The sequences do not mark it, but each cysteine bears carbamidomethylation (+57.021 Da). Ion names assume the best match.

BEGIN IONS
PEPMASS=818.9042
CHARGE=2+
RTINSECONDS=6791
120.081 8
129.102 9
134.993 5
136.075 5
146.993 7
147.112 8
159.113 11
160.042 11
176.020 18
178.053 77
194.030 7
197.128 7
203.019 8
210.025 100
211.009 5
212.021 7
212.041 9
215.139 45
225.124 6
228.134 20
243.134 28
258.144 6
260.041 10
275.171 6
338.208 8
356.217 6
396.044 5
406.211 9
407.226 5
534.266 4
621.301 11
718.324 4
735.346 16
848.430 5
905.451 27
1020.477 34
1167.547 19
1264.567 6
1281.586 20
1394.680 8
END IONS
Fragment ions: 147.11 -> y_1 +K, 275.17 -> y_2 +Q, 406.21 -> y_3 +M, 534.27 -> y_4 +Q, 621.30 -> y_5 +S, 735.35 -> y_6 +N, 848.43 -> y_7 +L, 905.45 -> y_8 +G, 1020.48 -> y_9 +D, 1167.55 -> y_10 +F, 1281.59 -> y_11 +N, 1394.68 -> y_12 +L, 243.13 -> b_2 +EI, 356.22 -> b_3 +L, 129.10 -> y_1-H2O, 258.14 -> y_2-NH3, 718.32 -> y_6-NH3, 1264.57 -> y_11-NH3, 225.12 -> b_2-H2O, 338.21 -> b_3-H2O, 215.14 -> a_2, 228.13 -> LN internal, 120.08 -> immonium F
Matches:
1. EILNFDGLNSQMQK	0.99
Modifications: none
Molecular formula: C70H113N19O24S
Theoretical neutral mass: 1635.7927 Da
Precursor error: +0.7 ppm
Bonds covered: 12 of 13
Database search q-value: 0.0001
Organism: Drosophila melanogaster
Measured neutral mass: 1635.794 Da
Order not shown by the fragments: E1-I2

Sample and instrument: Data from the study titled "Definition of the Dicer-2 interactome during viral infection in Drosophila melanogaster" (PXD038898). Material from Drosophila melanogaster was analysed. The sample: material: whole adult flies; extract: anti-GFP immunoprecipitate. The proteins were cleaved with trypsin. The instrument used was Q Exactive.